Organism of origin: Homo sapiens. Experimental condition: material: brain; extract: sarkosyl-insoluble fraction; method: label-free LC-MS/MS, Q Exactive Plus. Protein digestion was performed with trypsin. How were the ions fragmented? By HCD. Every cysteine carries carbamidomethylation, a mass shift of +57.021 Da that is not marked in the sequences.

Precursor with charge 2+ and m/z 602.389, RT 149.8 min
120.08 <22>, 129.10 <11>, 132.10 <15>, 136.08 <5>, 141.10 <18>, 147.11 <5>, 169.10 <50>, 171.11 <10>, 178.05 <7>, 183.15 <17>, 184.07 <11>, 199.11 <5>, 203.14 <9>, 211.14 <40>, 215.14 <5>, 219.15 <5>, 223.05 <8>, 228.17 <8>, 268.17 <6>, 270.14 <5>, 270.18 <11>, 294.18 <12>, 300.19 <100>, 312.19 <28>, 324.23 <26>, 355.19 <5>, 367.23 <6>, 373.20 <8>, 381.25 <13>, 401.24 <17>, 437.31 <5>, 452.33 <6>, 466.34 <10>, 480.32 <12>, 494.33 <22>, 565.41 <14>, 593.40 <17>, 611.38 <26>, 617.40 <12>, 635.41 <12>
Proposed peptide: LGVPLLPLTPAI
Confidence: 99%
Mods: none
Share of listed intensity explained: 53%
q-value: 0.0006
Peptide ends: one end was not made by the enzyme
Order taken from the database: L1-G2, P7-L8
Assignments:
- y1, 132.10
- b2, 171.11
- y2, 203.14
- internal-TPA, 270.14
- b3, 270.18
- internal-PLT-18, 294.18
- y3, 300.19
- internal-PLT, 312.19
- internal-PLL, 324.23
- b4, 367.23
- y4, 401.24
- internal-LLPL, 437.31
- a5, 452.33
- b5, 480.32
- a6, 565.41
- b6, 593.40
- y6, 611.38
- internal-PLLPLT, 635.41